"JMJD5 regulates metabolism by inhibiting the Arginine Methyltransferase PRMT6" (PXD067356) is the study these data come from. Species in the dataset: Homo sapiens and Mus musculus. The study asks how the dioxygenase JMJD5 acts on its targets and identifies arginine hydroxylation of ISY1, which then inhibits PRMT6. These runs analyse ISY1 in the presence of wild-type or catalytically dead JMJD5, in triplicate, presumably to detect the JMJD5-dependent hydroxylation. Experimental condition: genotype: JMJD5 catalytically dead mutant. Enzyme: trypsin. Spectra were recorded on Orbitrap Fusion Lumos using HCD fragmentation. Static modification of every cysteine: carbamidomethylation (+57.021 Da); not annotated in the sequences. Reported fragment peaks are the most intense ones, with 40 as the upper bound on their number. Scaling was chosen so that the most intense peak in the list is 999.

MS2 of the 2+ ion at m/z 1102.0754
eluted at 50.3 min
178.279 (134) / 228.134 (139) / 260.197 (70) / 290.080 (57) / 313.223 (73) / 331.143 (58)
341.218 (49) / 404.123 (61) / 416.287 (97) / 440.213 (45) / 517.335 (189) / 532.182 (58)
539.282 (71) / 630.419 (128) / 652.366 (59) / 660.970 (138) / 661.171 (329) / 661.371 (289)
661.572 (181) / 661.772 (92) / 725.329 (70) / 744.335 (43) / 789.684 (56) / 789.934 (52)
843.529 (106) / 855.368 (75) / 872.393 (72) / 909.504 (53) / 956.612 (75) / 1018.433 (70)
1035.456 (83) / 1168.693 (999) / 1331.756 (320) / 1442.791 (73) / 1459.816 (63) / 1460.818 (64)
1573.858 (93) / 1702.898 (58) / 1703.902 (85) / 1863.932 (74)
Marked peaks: 260.20 (y2 +LK); 416.29 (y4 +GV); 517.34 (y5 +T); 630.42 (y6 +I); 843.53 (y8 +NV); 956.61 (y9 +I); 1168.69 (y11 +PD); 1331.76 (y12 +Y); 1459.82 (y13 +Q); 1573.86 (y14 +N); 1702.90 (y15 +E); 228.13 (b3 +AVG); 341.22 (b4 +L); 744.34 (b7 +CEN); 872.39 (b8 +Q); 1035.46 (b9 +Y); 1442.79 (y13-NH3); 855.37 (b8-NH3); 1018.43 (b9-NH3); 313.22 (a4); 290.08 (internal CE); 331.14 (internal GLC); 404.12 (internal CEN); 440.21 (internal PDIN); 532.18 (internal CENQ); 539.28 (internal PDINV); 652.37 (internal PDINVI); 1460.82 (y13 iso1); 1703.90 (y15 iso1)
Leading candidate: AVGLCENQYPDINVITGVLK [99%]
Calculated mass: 2202.1355 Da | Precursor error: +0.4 ppm | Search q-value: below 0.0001 | From protein: Rho GTPase-activating protein SYDE2 (SYDE2, Q5VT97) | Residues: 875-894 | Order not fixed by the main ion series: A1-G3, P10-D11, N13-V14, G17-V18, L19-K20